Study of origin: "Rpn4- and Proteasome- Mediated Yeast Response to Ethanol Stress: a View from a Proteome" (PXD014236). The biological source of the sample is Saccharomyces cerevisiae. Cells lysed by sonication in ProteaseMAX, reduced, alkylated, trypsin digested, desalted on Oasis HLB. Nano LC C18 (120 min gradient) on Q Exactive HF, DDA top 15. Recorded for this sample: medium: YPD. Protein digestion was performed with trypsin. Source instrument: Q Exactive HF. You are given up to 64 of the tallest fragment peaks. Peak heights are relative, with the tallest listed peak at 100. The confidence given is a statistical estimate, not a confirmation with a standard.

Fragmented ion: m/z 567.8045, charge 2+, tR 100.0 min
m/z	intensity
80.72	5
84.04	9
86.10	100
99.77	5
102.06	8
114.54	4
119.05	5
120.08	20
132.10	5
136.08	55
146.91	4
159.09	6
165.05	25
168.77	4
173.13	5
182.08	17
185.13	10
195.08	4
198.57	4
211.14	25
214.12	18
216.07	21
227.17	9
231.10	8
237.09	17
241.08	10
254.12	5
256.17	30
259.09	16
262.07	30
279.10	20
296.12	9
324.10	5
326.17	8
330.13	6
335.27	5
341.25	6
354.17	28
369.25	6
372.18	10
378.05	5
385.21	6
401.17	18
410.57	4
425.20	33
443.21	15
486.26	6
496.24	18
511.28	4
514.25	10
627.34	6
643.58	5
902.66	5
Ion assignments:
ion	m/z
immonium L/I	86.10
immonium Y	136.08
b4-H2O	425.20
internal IAA	256.17
b3-H2O	354.17
y2-NH3	279.10
b5-H2O	496.24
internal VN	214.12
y1	182.08
b2	259.09
b4	443.21
internal IA	185.13
b3	372.18
b2-H2O	241.08
b5	514.25
internal LI	227.17
y2	296.12
immonium E-H2O	84.04
a1	102.06
a2	231.10
internal IAAL	369.25
a5	486.26
b6	627.34
internal EIAA	385.21
Top hit: EEIAALIVNY [99%]
Formula: C52H83N11O17 | Intensity explained: 63% | Bonds covered: 7 of 9 | From protein: Small glutamine-rich tetratricopeptide repeat-containing protein 2 (SGT2, Q12118) | Location: 6-15 | Organism: Saccharomyces cerevisiae | Neutral mass: 1133.594 Da | Cleavage: one end was not made by the enzyme | Stretches of unproven order: I7-V8